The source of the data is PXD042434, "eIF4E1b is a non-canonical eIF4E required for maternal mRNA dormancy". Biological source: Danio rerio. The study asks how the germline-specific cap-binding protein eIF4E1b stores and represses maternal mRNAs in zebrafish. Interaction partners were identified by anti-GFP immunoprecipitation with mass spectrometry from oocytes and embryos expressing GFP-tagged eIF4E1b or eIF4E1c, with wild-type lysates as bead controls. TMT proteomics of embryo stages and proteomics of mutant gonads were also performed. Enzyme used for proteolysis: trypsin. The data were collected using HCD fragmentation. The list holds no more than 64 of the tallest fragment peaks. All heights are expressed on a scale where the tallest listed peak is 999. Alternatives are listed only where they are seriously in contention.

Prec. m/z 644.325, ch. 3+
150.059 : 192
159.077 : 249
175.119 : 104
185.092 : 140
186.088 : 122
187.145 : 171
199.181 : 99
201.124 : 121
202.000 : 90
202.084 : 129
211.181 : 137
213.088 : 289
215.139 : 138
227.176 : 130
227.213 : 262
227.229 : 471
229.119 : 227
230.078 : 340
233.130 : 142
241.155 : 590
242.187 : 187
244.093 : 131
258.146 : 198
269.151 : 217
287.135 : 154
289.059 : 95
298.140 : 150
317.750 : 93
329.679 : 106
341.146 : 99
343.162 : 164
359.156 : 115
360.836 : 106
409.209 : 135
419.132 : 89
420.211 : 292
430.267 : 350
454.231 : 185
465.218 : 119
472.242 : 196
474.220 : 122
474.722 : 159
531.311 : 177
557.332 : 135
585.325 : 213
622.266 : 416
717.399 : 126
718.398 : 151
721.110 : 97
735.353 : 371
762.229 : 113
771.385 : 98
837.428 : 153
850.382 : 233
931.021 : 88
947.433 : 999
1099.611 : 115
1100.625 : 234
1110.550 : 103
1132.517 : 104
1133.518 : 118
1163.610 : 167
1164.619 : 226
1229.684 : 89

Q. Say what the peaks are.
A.
m/z 420.21: y4+
m/z 622.27: y6+ +SD
m/z 735.35: y7+ +L
m/z 850.38: y8+ +D
m/z 947.43: y9+ +P
m/z 474.22: y9++
m/z 1132.52: y11+ +GQ
m/z 359.16: b4+
m/z 472.24: b5+ +L
m/z 585.33: b6+ +L
m/z 258.15: y2-H2O+
m/z 465.22: y9-H2O++
m/z 341.15: b4-H2O+
m/z 454.23: b5-H2O+
m/z 557.33: a6+
m/z 287.14: int. TGQ
m/z 1133.52: y11+ isotope

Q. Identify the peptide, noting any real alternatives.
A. SGVDLLLTGQPDLSDSGEK (prob. 0.99)

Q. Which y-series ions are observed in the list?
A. y4, y6, y7, y8, y9 and y11.

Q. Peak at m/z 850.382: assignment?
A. The peak at m/z 850.382 is the ion y8+, which here means the last 8 residues (DLSDSGEK), charge 1+.

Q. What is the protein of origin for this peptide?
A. Uncharacterized protein LOC790938 (zgc:158423, A1A5Y9), residues 265 to 283.